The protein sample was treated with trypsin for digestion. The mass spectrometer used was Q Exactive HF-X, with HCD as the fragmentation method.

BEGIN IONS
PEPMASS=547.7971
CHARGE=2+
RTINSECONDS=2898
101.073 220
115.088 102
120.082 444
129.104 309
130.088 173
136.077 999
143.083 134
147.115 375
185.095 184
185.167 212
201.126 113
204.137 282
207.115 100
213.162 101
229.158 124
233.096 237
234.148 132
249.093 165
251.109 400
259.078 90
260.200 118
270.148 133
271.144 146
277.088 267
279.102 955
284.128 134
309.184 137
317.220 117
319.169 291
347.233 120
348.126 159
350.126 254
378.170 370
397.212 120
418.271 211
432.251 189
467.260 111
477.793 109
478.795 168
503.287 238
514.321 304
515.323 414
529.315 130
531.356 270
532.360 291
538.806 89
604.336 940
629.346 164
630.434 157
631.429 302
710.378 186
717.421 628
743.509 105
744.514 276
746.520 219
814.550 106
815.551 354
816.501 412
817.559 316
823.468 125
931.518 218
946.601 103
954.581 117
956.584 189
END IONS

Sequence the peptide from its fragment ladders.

The precursor, m/z 547.7971 with charge state 2+, has neutral mass 1093.580 Da.

y series, C-terminal residue first, counted from water plus a proton (19.018):
y1 147.115: +128.097 = K
y2 204.137: +57.022 = G
y4 432.251: +228.114 = tentatively D + L/I, or E + V, order unknown
y5 503.287: +71.036 = A
y6 604.336: +101.049 = T
y7 717.421: +113.085 = L/I
y9 931.518: +214.097 = tentatively D + V, order unknown
Going from the last y ion to the whole peptide (MH+): 163.07 = Y

Beginning at a proton (1.007), read the b ions from the N-terminus:
b2 279.102: +278.095 = tentatively D + Y, or F + M, or M + M(+15.99), order unknown
b3 378.170: +99.068 = V

Between the cleavages of b 279.102 and y 931.518, by the precursor mass: 115.03 = D

Result: YDVLTA{228.114}GK, incomplete where a mass is shown. L = Leu or Ile.

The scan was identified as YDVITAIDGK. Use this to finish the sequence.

ID weighs 228.111, for the gap of 228.114.
Total: 1093.566 Da calculated, 1093.580 Da from the precursor.

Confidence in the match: very high, 99%
Matched peaks: y1 at 147.115; y2 at 204.137; y4 at 432.251; y5 at 503.287; y6 at 604.336; y7 at 717.421; y9 at 931.518; b2 at 279.102; b3 at 378.170; y1-18 at 129.104; y1-17 at 130.088; a2 at 251.109; immonium Y at 136.077